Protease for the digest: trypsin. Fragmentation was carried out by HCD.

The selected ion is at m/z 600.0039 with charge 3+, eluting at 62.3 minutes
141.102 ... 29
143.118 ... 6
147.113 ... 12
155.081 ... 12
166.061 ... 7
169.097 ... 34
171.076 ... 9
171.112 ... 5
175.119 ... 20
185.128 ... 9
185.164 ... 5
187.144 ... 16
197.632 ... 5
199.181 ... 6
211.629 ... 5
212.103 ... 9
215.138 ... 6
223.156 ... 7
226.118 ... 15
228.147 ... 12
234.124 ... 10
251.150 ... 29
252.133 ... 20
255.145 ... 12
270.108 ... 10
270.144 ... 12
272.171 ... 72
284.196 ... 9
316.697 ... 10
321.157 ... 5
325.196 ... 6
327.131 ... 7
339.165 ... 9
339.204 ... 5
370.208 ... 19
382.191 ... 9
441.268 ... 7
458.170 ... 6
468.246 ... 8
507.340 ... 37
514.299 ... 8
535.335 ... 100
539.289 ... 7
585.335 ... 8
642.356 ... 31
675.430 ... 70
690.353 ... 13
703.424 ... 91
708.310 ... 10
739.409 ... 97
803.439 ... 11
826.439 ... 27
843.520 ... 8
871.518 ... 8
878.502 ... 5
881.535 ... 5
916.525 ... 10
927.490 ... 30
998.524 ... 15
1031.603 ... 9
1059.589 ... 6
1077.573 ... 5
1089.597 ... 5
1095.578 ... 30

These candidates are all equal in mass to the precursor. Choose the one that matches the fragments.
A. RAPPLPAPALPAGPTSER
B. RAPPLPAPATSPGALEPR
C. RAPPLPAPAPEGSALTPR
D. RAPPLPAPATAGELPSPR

The answer is B.

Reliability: very strong
Peak identities:
141.102	int(AP-CO)
155.081	int(PG)
169.097	int(AP)
175.119	y1+
185.128	int(AL)
211.629	b4++
226.118	int(PGA)
228.147	b2+
252.133	int(PAT-H2O)
255.145	y2-NH3+
270.144	int(PAT)
272.171	y2+
316.697	b6++
325.196	b3+
339.204	int(PGAL)
370.208	y7++
468.246	int(PGALE)
507.340	a5+
514.299	y4+
535.335	b5+
539.289	y11-H2O++
585.335	y5+
642.356	y6+
675.430	a7+
703.424	b7+
739.409	y7+
803.439	b17-H2O++
826.439	y8+
843.520	a9+
871.518	b9+
927.490	y9+
998.524	y10+
1031.603	a11+
1059.589	b11+
1077.573	y11-H2O+
1095.578	y11+